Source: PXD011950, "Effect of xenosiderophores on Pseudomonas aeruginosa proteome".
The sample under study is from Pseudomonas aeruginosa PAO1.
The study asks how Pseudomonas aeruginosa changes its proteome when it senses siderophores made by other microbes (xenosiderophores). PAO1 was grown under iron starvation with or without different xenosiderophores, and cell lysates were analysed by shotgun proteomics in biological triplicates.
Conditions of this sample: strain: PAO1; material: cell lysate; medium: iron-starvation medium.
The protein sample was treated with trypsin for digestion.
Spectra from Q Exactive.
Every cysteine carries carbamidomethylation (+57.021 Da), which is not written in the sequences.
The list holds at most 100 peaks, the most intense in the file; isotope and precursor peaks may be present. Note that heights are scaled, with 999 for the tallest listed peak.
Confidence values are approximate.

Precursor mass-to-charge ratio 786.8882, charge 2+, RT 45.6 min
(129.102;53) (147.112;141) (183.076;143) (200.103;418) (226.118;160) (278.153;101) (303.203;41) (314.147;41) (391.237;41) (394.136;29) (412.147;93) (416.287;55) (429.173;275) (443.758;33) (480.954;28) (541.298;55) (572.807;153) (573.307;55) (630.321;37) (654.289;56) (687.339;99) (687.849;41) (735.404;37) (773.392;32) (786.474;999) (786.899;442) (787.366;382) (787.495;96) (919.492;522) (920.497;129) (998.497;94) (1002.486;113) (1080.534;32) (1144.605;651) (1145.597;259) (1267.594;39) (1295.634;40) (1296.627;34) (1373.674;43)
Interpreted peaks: 147.11 is y1 +K | 278.15 is y2 +M | 391.24 is y3 +L | 735.40 is y6 +SKE | 919.49 is y8 +PS | 1144.61 is y10 +PQ | 572.81 is y10(2+) | 630.32 is y11(2+) +D | 1373.67 is y12 +N | 687.34 is y12(2+) | 200.10 is b2 +AQ | 314.15 is b3 +N | 429.17 is b4 +D | 654.29 is b6 +PQ | 1295.63 is b12 | 129.10 is y1-H2O | 183.08 is b2-NH3 | 412.15 is b4-NH3 | 226.12 is int(PQ) | 573.31 is y10(2+) 13C | 920.50 is y8 13C | 1296.63 is b12 13C
Peptide: AQNDPQPSSKELMK [firm]
PTMs: none; Precursor error: +0.3 ppm; Cleavages seen: 8 of 13; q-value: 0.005; Neutral mass: 1571.762 Da; Specificity: one end was not made by the enzyme